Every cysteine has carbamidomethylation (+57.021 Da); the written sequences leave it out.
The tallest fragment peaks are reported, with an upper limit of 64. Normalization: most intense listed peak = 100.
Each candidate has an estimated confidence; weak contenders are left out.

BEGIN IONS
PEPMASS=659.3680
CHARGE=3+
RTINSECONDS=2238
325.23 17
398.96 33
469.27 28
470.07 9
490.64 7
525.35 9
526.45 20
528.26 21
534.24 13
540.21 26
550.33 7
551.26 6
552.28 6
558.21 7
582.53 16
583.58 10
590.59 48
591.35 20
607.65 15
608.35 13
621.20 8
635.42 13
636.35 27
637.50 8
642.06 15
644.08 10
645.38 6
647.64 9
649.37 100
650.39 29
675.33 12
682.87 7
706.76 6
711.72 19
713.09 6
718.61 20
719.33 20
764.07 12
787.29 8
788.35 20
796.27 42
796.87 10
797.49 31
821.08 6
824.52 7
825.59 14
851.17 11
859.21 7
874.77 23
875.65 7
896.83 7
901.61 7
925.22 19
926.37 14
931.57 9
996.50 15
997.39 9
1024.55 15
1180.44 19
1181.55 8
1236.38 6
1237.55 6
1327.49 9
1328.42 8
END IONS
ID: ALKQVIPTEAEFPYTIR (high)
Mods: none; Monoisotopic mass: 1975.0779 Da; Explained intensity: 52%; Bonds covered: 8 of 16; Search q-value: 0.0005; Species: Trichococcus patagoniensis
Peak annotations:
ion	m/z
y5^2	325.23
y6^2	398.96
b9^2	490.64
b10^2	526.45
y4-H2O	534.24
b5	540.21
y4	552.28
b11^2	590.59
b6-NH3	636.35
b6-NH3 isotope	637.50
y5	649.37
y5 isotope	650.39
b13^2	713.09
y12^2	718.61
y6	796.27
y15^2	896.83
b16^2	901.61
y7	925.22
y7 isotope	926.37
y8	996.50
y8 isotope	997.39
b11	1180.44
b11 isotope	1181.55
b12	1327.49
b12 isotope	1328.42

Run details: The specimen is from Trichococcus patagoniensis. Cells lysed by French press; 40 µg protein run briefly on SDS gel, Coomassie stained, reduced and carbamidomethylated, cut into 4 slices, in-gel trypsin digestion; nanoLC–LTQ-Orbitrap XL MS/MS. The sample: strain: DSM 18806T; material: cells; treatment: growth at 30 °C; extract: French press lysate, in-gel tryptic digest; fraction: gel slice a. Digestion of the proteins employed trypsin. The experiment used CID for fragmentation. Fragment tolerance: 0.5 m/z.